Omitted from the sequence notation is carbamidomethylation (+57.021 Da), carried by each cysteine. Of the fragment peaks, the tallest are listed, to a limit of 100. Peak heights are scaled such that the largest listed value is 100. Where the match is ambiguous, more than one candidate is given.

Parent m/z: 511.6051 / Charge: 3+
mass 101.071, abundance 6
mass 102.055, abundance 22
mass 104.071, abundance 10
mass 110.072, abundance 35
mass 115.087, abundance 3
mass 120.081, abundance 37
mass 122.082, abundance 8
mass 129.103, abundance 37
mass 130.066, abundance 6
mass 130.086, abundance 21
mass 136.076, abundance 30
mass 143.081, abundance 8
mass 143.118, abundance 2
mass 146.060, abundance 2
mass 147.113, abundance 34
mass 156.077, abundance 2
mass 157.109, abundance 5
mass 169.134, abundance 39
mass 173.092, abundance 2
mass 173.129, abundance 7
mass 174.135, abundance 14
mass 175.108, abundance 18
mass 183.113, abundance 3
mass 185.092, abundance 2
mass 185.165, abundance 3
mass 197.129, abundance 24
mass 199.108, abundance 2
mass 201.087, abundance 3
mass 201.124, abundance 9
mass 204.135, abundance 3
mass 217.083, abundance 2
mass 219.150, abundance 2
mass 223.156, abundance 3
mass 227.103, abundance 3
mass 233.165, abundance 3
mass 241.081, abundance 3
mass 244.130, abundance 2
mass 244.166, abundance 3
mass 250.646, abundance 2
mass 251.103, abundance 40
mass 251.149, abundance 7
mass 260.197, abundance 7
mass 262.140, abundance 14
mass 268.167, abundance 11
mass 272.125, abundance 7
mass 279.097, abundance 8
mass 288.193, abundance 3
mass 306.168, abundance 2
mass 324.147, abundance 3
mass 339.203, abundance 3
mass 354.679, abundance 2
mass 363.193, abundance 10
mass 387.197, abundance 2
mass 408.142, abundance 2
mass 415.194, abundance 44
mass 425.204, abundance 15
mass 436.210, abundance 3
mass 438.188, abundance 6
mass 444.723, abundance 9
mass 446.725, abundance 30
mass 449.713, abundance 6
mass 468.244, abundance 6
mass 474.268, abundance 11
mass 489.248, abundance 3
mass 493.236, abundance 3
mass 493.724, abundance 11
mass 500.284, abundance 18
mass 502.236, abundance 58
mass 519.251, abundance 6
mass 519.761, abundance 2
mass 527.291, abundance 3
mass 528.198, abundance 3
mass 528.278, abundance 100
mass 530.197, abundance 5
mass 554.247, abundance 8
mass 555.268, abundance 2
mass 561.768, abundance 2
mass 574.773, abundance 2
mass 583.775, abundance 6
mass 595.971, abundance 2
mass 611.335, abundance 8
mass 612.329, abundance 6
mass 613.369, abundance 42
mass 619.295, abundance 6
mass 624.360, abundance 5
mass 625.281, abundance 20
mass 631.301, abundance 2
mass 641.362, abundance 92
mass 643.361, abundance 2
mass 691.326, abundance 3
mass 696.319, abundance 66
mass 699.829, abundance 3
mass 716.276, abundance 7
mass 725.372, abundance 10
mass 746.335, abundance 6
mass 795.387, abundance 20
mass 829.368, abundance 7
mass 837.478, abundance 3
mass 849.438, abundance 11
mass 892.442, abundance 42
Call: REEIIPVAAEYDK [almost certain, 99%]
PTMs: none
Error: +3.4 ppm
Intensity explained: 64%
Protein: Medium-chain specific acyl-CoA dehydrogenase, mitochondrial (ACADM, P11310)
Residues: 57-69
Protein's organism: Homo sapiens
Order taken from the database: R1-E3
Marked peaks: 102.055 immonium E; 115.087 int(AA-CO); 129.103 y1-H2O; 130.086 y1-NH3; 136.076 immonium Y; 143.081 int(AA); 147.113 y1; 169.134 int(PV-CO); 173.092 int(AE-CO); 197.129 int(PV); 201.087 int(AE); 244.130 y2-H2O; 251.103 int(YD-CO); 262.140 y2; 268.167 int(PVA); 272.125 int(AAE); 279.097 int(YD); 339.203 int(PVAA); 387.197 a3; 408.142 int(EYD); 415.194 b3; 425.204 y3; 446.725 y8++; 468.244 int(PVAAE); 500.284 a4; 528.278 b4; 554.247 y4; 613.369 a5; 625.281 y5; 641.362 b5; 696.319 y6; 795.387 y7; 837.478 b7; 892.442 y8

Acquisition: Material from Homo sapiens was analysed. Sample conditions: method: Q Exactive, LC-MS/MS. The experiment used HCD for fragmentation.